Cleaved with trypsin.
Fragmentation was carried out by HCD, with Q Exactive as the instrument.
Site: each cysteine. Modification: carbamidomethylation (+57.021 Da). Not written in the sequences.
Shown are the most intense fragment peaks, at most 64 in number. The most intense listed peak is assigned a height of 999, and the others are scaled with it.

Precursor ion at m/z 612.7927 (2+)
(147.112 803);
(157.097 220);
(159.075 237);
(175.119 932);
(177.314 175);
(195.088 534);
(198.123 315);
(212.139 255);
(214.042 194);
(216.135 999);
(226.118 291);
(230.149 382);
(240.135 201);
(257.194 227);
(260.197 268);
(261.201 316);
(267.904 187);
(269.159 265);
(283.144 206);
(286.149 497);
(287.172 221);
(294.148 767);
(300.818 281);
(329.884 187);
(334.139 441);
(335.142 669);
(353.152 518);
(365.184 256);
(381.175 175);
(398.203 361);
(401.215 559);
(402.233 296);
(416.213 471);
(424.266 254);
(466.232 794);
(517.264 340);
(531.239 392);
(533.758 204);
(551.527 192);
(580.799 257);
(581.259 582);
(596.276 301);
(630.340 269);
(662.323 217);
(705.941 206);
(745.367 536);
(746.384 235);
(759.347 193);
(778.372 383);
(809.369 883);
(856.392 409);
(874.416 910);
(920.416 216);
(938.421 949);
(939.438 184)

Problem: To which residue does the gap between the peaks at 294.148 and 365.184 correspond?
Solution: The spacing of 71.036 matches alanine (A), whose residue mass is 71.037.

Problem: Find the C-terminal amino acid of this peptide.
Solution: K, that is, lysine.

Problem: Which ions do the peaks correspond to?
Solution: 147.11 -> y1, 294.15 -> y2, 365.18 -> y3, 466.23 -> y4, 581.26 -> y5, 809.37 -> y7, 938.42 -> y8, 533.76 -> y9²⁺, 159.08 -> b2, 287.17 -> b3, 416.21 -> b4, 531.24 -> b5, 759.35 -> b7, 230.15 -> y2-CH4SO, 402.23 -> y4-CH4SO, 517.26 -> y5-CH4SO, 630.34 -> y6-CH4SO, 745.37 -> y7-CH4SO, 874.42 -> y8-CH4SO, 269.16 -> b3-H2O, 398.20 -> b4-H2O

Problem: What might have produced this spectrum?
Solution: ASKEDIDTAM[+15.9949]K
Estimated probability: 99%

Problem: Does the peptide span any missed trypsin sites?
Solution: After K3; 1 in total.

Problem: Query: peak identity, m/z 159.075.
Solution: m/z 159.075 is b2: the first 2 residues (AS), charge 1+.

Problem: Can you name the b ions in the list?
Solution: b2, b3, b4, b5 and b7.

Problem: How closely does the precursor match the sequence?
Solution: Theoretical m/z = 612.7925, thus error = +0.4 ppm.